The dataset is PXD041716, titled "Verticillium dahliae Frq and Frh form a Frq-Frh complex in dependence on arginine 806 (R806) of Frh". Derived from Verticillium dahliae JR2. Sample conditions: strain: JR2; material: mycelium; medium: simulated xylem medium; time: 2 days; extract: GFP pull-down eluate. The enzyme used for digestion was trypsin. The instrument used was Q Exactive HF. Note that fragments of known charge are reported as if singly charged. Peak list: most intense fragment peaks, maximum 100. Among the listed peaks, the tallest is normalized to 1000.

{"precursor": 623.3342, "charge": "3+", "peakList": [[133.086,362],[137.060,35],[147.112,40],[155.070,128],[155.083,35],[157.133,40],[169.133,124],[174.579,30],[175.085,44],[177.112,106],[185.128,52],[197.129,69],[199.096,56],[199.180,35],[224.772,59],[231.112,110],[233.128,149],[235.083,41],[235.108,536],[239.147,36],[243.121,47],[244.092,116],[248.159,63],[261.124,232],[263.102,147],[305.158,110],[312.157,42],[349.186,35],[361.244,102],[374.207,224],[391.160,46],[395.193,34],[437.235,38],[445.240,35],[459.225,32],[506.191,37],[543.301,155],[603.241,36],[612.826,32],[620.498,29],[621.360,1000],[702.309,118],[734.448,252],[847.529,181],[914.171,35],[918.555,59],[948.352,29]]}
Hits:
1. DFQDPVFTAILPYLTK [confident]
Elemental formula: C90H134N18O25; Calculated mass: 1866.9768 Da; Precursor mass error: +2.1 ppm; Intensity explained: 69%; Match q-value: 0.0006; Protein match: Importin N-terminal domain-containing protein (BJF96_g9269, A0A2J8EFS5); Residues: 422-437; Protein's organism: Verticillium dahliae; Precursor neutral mass: 1866.981 Da; Order taken from the database: D1-F2, F7-T8, P12-Y13
Peak identities:
m/z 147.112: y1
m/z 157.133: AI-CO internal
m/z 169.133: PV-CO internal
m/z 185.128: AI internal
m/z 197.129: PV internal
m/z 233.128: PY-CO internal
m/z 235.108: a2
m/z 244.092: QD internal
m/z 248.159: y2
m/z 261.124: PY internal
m/z 263.102: b2
m/z 312.157: DPV internal
m/z 361.244: y3
m/z 374.207: LPY internal
m/z 391.160: b3
m/z 459.225: DPVF internal
m/z 506.191: b4
m/z 603.241: b5
m/z 621.360: y5
m/z 702.309: b6
m/z 734.448: y6
m/z 847.529: y7
m/z 918.555: y8